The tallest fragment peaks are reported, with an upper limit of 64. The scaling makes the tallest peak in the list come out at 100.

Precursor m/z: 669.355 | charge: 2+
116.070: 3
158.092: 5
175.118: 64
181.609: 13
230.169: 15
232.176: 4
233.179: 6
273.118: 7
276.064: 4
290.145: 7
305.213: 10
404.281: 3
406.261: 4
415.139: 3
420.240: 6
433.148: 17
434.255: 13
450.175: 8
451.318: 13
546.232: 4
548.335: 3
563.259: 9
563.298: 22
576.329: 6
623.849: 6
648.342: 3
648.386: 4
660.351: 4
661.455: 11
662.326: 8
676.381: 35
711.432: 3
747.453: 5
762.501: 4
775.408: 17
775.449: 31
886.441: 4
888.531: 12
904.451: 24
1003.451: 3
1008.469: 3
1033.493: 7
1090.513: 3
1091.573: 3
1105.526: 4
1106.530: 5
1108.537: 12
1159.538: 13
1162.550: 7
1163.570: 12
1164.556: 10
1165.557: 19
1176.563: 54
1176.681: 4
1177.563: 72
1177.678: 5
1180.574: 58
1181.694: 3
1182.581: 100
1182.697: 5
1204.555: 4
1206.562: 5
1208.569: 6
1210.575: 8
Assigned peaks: y1 (175.118), b3 (676.381), b4 (775.449), y7 (904.451), b2 (563.298), y3-17 (433.148), y6 (775.408), b1 (434.255), b5 (888.531), cleaved tag (305.213), y4 (563.259), y5 (662.326), y3 (450.175), y2 (290.145), y2-17 (273.118), a4 (747.453), y1-17 (158.092), precursor-18^2 (660.351), a3 (648.386), a1 (406.261), y7-18 (886.441), y4-17 (546.232)
Ranking:
1. (tmtpro)-EEIVIC(cam)DR [firm, 99%]
Modified residues: a TMTpro tag on the N-terminus and carbamidomethylation on C6
Formula: C50[13C]7H97N13[15N]2O19S
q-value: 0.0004
Taxon: Homo sapiens
Observed mass: 1336.695 Da
Stretches of unproven order: none

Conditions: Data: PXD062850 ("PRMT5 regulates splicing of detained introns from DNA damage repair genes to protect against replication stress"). The sample material stems from Homo sapiens. The study asks why Merkel cell carcinoma cells are sensitive to PRMT5 inhibition. Cells were treated with a PRMT5 inhibitor for 4, 8 or 12 days and profiled by multiplexed TMT proteomics, alongside CRISPR screening and transcriptome analysis of detained intron splicing. Recorded for this sample: material: Merkel cell carcinoma cells. Proteolysis: trypsin. Note that the data were acquired on Orbitrap Eclipse with HCD fragmentation.